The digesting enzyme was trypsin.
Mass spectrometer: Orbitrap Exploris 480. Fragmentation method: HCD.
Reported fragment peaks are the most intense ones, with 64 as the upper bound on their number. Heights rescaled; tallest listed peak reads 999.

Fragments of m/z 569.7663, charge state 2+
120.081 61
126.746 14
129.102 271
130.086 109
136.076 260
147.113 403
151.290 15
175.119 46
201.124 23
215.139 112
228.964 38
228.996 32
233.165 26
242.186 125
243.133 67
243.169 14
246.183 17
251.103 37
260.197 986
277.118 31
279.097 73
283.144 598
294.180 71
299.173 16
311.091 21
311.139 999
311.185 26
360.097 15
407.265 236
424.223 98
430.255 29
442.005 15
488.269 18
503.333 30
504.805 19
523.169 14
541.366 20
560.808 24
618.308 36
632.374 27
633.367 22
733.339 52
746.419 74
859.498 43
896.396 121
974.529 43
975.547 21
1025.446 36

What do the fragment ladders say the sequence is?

Precursor (2+) at m/z 569.7663: neutral mass 1137.518 Da.

y fragments, read from the C-terminus, starting with one water and one proton (19.018):
y1 147.113: +128.095 = K
y2 246.183: +99.070 = V
y(n) 618.308: +372.125 = a gap that this step does not resolve
y(n) 733.339: +115.031 = D
y(n) 896.396: +163.057 = Y
y(n) 1025.446: +129.050 = E
From the last y ion to the intact peptide (MH+): 113.08 = L/I

These steps get as far as LEYD(372.125 Da)VK, leaving the gaps open. Any L could be I.

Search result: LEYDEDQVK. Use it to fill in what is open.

Gap 372.125 -> EDQ (372.128)
The peptide's calculated mass is 1137.519 Da.

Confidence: 0.99
Peak assignments: y1 at 147.113, y1-H2O at 129.102, Y immonium at 136.076, y7 at 896.396, a2 at 215.139, y1-NH3 at 130.086, b2 at 243.133, y6 at 733.339, y8 at 1025.446, y5 at 618.308, y2 at 246.183, int(YDED) at 523.169